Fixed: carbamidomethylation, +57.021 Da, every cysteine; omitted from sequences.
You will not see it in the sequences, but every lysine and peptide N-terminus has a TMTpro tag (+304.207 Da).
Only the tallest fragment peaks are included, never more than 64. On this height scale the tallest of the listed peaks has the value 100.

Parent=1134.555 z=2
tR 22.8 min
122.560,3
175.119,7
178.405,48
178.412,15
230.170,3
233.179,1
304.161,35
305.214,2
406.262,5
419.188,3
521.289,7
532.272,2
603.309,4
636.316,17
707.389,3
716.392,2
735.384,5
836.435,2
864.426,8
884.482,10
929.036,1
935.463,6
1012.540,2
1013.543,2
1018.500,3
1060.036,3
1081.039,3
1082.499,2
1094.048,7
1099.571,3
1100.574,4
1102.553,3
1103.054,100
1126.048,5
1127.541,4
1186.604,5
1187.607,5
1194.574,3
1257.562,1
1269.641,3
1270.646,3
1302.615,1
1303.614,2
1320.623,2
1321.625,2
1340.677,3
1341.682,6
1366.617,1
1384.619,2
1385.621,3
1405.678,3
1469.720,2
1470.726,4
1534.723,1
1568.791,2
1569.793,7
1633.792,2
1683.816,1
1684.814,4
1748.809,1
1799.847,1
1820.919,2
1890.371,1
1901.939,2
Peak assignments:
- y1 +R, 175.119
- y2 +E, 304.161
- y3 +D, 419.188
- y4 +L, 532.272
- y5 +A, 603.309
- y6 +L, 716.392
- y8 +PA, 884.482
- y9 +Q, 1012.540
- y10 +S, 1099.571
- y11 +S, 1186.604
- b1 +T, 406.262
- b2 +D, 521.289
- b3 +D, 636.316
- b4 +V, 735.384
- b5 +E, 864.426
- b6 +A, 935.463
- b7 +M[Oxidation], 1082.499
- b10 +SSQ, 1384.619
- y12-CH4SO, 1269.641
- y13-CH4SO, 1340.677
- y14-CH4SO, 1469.720
- y15-CH4SO, 1568.791
- y16-CH4SO, 1683.816
- b7-CH4SO, 1018.500
- b10-CH4SO, 1320.623
- b10-H2O, 1366.617
- a4, 707.389
- a5, 836.435
- parent-CH4SO++, 1102.553
- parent-NH3++, 1126.048
- cleaved tag, 305.214
- y10 isotope, 1100.574
- y11 isotope, 1187.607
- y12-CH4SO isotope, 1270.646
- b10-CH4SO isotope, 1321.625
- b10 isotope, 1385.621
Candidate peptides:
1. TDDVEAM[Oxidation]SSQPALALDER (secure)
Mods: oxidation on M7
Bonds covered: 16 of 17
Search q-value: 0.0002
Protein: Microtubule-associated protein 1B (MAP1B, P46821)
Residues: 1478-1495
Organism: Homo sapiens

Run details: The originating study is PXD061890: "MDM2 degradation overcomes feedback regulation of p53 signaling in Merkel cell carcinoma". Taxonomy: Homo sapiens. The protease here was trypsin. Fragmentation was carried out by HCD, with Orbitrap Fusion Lumos as the instrument.